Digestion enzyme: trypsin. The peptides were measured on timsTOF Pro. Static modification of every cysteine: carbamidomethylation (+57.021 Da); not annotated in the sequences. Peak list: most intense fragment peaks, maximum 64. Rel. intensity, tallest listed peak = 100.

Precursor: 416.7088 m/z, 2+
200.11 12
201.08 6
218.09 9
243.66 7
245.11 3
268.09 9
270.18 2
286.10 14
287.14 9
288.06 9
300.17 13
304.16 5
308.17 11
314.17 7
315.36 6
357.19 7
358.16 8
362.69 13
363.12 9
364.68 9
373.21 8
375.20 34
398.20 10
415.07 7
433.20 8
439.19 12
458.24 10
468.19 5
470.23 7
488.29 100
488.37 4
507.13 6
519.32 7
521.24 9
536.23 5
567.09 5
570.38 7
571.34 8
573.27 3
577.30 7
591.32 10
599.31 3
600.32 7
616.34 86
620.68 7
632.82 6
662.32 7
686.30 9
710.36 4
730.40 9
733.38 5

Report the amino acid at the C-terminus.
Arginine, R.

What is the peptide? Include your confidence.
SEQLAER (prob. 90%)

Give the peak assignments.
287.14 (y2-NH3), 304.16 (y2), 314.17 (int. LAE), 357.19 (y3-H2O), 364.68 (y6-NH3++), 375.20 (y3), 488.29 (y4), 599.31 (y5-NH3), 616.34 (y5)

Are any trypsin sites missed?
Count: 0.

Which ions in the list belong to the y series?
y2, y3, y4 and y5.

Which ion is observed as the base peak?
m/z: 488.29 | Ion: y4 | Description: the last 4 residues (LAER), charge 1+

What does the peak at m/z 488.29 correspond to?
The identity of the m/z 488.29 peak is y4: the last 4 residues (LAER), charge 1+.